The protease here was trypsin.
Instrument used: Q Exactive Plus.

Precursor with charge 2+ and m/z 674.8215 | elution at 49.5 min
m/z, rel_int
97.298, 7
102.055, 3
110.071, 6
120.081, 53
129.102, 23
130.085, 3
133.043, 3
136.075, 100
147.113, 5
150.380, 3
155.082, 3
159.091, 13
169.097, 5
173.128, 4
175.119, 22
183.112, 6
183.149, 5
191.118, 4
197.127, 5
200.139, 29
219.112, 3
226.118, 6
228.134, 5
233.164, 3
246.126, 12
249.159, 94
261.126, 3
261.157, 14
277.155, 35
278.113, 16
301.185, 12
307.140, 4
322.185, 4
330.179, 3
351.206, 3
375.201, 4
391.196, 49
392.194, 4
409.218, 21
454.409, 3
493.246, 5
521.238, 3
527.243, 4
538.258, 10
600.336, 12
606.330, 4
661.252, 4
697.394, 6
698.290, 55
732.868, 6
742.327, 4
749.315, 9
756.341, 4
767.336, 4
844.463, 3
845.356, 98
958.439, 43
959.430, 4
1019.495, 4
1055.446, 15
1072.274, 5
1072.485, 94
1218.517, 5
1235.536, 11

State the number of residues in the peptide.
10 residues.

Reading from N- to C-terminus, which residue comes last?
R, arginine.

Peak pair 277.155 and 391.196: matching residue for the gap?
The match is asparagine (N): gap 114.041, residue mass 114.043.

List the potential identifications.
LYNLFC[Carbamidomethyl]ESFR (prob. 99%)

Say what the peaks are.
{"136.075": "Y immonium", "845.356": "y(6)", "249.159": "a(2)", "1072.485": "y(8)", "698.290": "y(5)", "120.081": "F immonium", "391.196": "b(3)", "958.439": "y(7)", "277.155": "b(2)", "200.139": "internal NL-CO", "175.119": "y(1)", "409.218": "y(3)", "278.113": "internal YN", "1055.446": "y(8)-NH3", "261.157": "internal LF", "1235.536": "y(9)", "538.258": "y(4)", "228.134": "internal NL", "1218.517": "y(9)-NH3", "322.185": "y(2)", "392.194": "y(3)-NH3", "375.201": "internal NLF", "521.238": "y(4)-NH3", "233.164": "internal LF-CO", "133.043": "C(cam) immonium", "102.055": "E immonium"}

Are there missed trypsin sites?
No missed sites.

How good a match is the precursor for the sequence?
m/z calculated: 674.8214. Resulting error: +0.2 ppm.

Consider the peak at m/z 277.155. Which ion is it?
The ion b(2) accounts for m/z 277.155: the first 2 residues (LY), charge 1+.